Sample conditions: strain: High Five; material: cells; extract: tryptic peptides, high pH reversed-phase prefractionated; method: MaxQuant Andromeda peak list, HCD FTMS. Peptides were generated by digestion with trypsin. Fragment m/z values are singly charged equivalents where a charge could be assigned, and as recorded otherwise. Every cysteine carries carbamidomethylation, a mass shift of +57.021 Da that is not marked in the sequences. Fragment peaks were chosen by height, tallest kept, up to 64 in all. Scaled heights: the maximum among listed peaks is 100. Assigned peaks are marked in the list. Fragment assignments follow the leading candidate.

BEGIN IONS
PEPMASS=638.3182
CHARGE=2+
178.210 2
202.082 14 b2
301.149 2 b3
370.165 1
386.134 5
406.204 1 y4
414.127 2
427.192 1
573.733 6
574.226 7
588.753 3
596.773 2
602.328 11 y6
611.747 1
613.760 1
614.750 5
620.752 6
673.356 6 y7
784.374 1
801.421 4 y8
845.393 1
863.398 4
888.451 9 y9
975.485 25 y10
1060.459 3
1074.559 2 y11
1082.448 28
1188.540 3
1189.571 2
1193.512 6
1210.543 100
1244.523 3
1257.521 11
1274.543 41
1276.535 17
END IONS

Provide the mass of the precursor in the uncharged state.
The calculation (m/z − 1.00728) × 2 returns 1274.622 Da.

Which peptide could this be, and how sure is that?
SNVSSQAPVSGSR
Conf.: 0.99
Other contenders: nothing close

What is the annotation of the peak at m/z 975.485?
Peak at m/z 975.485, assigned y10: the last 10 residues (SSQAPVSGSR), charge 1+.

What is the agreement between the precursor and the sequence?
From the calculated m/z, 638.3180, an error of +0.3 ppm follows.

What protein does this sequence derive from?
Inositol hexakisphosphate and diphosphoinositol-pentakisphosphate kinase (LOC113491732, A0A7E5V8R7, Trichoplusia ni), residues 1458 to 1470.